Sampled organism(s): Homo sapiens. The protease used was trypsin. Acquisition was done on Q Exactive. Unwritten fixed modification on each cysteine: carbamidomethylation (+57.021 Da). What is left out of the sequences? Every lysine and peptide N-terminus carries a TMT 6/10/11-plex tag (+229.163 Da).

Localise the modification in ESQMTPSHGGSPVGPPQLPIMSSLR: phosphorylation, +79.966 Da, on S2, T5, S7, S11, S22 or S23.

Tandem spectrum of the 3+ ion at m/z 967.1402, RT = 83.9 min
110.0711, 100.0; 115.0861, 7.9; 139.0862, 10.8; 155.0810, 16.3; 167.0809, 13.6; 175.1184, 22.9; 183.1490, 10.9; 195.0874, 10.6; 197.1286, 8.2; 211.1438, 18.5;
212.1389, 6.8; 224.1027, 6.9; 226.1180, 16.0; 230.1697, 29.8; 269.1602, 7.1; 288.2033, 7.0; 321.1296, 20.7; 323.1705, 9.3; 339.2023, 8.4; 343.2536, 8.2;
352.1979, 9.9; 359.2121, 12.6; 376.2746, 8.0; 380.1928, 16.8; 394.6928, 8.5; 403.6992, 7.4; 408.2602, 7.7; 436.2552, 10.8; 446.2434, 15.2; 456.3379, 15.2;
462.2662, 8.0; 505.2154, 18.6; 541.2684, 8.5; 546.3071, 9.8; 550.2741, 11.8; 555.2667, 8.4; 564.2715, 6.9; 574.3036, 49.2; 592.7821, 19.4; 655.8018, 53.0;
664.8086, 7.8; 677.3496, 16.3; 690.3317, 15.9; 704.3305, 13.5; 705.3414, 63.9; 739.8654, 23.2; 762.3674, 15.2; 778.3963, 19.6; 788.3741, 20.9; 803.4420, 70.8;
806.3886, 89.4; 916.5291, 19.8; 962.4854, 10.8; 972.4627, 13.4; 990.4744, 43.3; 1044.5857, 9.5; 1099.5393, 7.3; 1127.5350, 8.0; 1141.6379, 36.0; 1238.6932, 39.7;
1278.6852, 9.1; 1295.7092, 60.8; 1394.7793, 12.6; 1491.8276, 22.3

The ions b8++ at 564.2715, b9++ at 592.7821 and b8 at 1127.5350 fit S11 and not S7. ion(s): b9++ at 592.7821, b5 at 806.3886 and b7 at 990.4744 | fits: S11 | does not fit: T5. What is seen for b3 at 574.3036, b4 at 705.3414 and b5 at 806.3886 fits S11 and does not fit S2. The peptide is ESQMTPSHGGS[Phospho]PVGPPQLPIMSSLR, with the modification on S11.

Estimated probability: 99%
Matched peaks:
- immonium H, 110.07
- b5, 806.39
- y7, 803.44
- b4, 705.34
- y12, 1295.71
- b11-H3PO4++, 655.80
- b3, 574.30
- b7, 990.47
- y11, 1238.69
- y10, 1141.64
- whole tag, 230.17
- y1, 175.12
- y14, 1491.83
- b5-H2O, 788.37
- y8, 916.53
- a5, 778.40
- b9++, 592.78
- internal LP, 211.14
- internal GPPQ, 380.19
- a4, 677.35
- internal GP, 155.08
- internal PQ, 226.12
- b2, 446.24
- b12-H3PO4++, 704.33
- b7-H2O, 972.46
- b1, 359.21
- y13, 1394.78
- internal LP-CO, 183.15
- internal PPQL, 436.26
- a7, 962.49
- internal HG, 195.09
- a3, 546.31
- y9, 1044.59
- internal PPQ, 323.17
- y12-NH3, 1278.69
- internal PQL, 339.20
- b8-H2O++, 555.27
- internal PV, 197.13
- b8, 1127.54
- y4, 462.27
- a8, 1099.54
- y2, 288.20
- b8++, 564.27